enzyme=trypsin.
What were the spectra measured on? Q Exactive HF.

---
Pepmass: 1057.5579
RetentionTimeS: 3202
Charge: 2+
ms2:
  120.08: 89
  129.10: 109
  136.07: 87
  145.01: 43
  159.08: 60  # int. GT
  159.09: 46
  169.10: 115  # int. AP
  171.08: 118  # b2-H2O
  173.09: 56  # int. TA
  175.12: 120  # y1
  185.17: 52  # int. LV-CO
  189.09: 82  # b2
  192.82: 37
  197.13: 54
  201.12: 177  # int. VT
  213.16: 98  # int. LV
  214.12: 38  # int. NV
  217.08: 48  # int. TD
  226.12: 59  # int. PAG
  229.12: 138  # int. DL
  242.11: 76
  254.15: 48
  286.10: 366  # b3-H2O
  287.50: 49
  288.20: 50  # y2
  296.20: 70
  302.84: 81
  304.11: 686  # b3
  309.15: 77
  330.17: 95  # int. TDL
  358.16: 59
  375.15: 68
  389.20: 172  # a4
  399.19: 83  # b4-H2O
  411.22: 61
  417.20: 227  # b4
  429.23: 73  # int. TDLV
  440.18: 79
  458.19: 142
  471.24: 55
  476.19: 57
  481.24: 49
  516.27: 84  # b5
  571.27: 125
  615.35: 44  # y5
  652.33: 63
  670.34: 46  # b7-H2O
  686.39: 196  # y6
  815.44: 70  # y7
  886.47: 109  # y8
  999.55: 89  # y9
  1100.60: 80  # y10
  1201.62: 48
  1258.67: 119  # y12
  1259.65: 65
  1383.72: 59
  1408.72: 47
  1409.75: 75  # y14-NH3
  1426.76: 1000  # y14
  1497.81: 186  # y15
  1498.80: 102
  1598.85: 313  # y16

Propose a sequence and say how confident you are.
STDLVTAPAGTTLAEANNVLR
Match confidence: 0.99

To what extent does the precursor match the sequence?
Referenced to the computed m/z of 1057.5580, the error is -0.1 ppm.